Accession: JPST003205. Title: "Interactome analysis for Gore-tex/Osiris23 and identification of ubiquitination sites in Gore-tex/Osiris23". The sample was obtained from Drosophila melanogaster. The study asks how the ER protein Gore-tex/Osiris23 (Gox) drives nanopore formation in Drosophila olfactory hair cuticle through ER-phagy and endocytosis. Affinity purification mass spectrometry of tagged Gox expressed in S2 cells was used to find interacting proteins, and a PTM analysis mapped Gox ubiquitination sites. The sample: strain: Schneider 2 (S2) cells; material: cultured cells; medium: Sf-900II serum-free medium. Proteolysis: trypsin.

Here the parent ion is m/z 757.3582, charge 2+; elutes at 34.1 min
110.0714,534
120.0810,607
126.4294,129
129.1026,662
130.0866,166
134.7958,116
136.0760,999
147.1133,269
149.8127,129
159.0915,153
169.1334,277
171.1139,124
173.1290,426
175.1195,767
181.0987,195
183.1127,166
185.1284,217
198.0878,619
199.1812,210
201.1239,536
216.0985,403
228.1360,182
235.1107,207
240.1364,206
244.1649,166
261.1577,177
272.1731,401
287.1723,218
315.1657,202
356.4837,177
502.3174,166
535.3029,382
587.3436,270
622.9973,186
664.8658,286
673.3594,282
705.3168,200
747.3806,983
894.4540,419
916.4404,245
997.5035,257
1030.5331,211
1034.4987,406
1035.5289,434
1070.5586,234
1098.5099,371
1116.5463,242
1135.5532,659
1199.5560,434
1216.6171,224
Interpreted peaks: 120.0810 Imm-F, 175.1195 y1, 198.0878 b3-H2O, 216.0985 b3, 287.1723 a4, 315.1657 b4, 535.3029 y4, 747.3806 y6, 894.4540 y7, 1098.5099 y9, 1135.5532 y10-CH4SO, 1199.5560 y10
Match: ASGVTGM[Oxidation]FPDNFVR
Probability: 99%
Modified residues: oxidation on M7 | Elemental formula: C66H100N18O21S | Monoisotopic mass: 1512.7031 Da | Mass error: -0.8 ppm | Intensity explained: 37% | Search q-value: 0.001 | Organism: Drosophila melanogaster | Precursor neutral mass: 1512.702 Da